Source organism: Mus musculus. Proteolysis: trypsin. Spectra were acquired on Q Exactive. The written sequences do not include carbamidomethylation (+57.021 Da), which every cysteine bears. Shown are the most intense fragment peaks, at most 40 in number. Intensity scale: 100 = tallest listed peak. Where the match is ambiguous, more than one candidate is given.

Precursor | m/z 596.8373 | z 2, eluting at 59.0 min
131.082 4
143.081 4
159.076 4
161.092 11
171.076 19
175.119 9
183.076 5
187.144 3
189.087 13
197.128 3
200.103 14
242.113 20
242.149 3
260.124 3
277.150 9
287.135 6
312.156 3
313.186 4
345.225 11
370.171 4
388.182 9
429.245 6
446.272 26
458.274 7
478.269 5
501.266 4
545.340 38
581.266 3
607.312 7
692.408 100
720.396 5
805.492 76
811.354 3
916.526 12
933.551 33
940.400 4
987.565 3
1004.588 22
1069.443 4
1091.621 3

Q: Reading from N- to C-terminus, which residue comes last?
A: The residue is arginine (R).

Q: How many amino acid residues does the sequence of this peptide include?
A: 11 amino acid residues.

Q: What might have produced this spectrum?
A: TSAQLFVTGIR
P(correct): 0.99
Alternative assignments: nothing close

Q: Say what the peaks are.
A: 161.092 -> a2; 171.076 -> b2-H2O; 175.119 -> y1; 189.087 -> b2; 200.103 -> internal-AQ; 242.113 -> b3-H2O; 242.149 -> internal-QL; 260.124 -> b3; 287.135 -> internal-SAQ; 313.186 -> internal-AQL; 345.225 -> y3; 370.171 -> b4-H2O; 388.182 -> b4; 429.245 -> y4-NH3; 446.272 -> y4; 458.274 -> y8-H2O++; 501.266 -> b5; 545.340 -> y5; 692.408 -> y6; 805.492 -> y7; 916.526 -> y8-NH3; 933.551 -> y8; 987.565 -> y9-NH3; 1004.588 -> y9; 1091.621 -> y10
Apparently also in the isolation window: ASGEHVTEEEIESLMK (3+), giving 159.076 -> b2; 478.269 -> y4; 581.266 -> b6; 607.312 -> y5; 720.396 -> y6; 811.354 -> b8; 940.400 -> b9; 1069.443 -> b10